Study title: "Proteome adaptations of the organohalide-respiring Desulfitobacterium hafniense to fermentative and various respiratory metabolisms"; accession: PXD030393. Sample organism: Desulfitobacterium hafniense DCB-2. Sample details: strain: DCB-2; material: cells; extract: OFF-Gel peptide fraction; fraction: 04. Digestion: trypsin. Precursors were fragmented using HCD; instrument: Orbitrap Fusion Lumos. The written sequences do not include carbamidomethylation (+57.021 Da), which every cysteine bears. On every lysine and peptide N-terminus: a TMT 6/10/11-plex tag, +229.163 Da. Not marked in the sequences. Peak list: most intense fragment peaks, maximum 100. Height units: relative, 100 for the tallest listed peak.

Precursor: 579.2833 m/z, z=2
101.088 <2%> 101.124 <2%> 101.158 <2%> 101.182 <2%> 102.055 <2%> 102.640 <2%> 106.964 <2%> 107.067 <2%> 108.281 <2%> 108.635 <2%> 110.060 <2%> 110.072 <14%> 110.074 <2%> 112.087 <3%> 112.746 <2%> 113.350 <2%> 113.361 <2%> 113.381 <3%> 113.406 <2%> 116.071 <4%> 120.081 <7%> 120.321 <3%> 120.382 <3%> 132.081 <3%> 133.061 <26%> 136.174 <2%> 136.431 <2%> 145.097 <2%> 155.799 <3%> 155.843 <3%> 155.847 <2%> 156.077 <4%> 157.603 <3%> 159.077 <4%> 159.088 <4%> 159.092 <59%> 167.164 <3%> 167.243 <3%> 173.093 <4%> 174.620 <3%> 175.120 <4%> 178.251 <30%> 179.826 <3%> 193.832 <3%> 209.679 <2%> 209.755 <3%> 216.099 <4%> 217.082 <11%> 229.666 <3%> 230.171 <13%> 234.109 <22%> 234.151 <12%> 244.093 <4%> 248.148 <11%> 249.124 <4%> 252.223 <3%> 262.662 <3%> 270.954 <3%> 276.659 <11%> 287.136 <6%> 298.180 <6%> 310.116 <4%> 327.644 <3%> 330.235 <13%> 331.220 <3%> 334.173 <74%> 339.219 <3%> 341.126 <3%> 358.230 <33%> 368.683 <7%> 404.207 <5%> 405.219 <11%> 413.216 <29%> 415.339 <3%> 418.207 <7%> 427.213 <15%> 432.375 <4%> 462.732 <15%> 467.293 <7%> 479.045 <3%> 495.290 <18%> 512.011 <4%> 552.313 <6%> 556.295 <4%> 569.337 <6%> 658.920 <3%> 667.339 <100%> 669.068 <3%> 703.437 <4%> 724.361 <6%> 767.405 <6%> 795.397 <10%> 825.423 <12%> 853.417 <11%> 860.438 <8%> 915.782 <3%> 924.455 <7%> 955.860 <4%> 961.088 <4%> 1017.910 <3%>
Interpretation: QHGDWATN
Conf.: 0.99
PTMs: only the fixed ones | Theoretical neutral mass: 1156.5464 Da | Precursor mass error: +4.9 ppm | Backbone bonds with an ion: 7 of 7 | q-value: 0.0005 | Source protein: Arginine--tRNA ligase (argS, B8FZ89) | Residues: 45-52 | Protein's organism: Desulfitobacterium hafniense | Specificity: one end was not made by the enzyme
Peak annotations: 110.072 H immonium, 133.061 y1, 145.097 int AT-CO, 159.092 W immonium, 173.093 int AT, 216.099 y2-H2O, 217.082 y2-NH3, 230.171 tag ion, 234.109 y2, 287.136 y3-H2O, 310.116 int HGD, 330.235 a1, 334.173 b4^2, 358.230 b1, 418.207 b5-H2O^2, 427.213 b5^2, 462.732 b6^2, 467.293 a2, 495.290 b2, 552.313 b3, 667.339 b4, 825.423 a5, 853.417 b5, 924.455 b6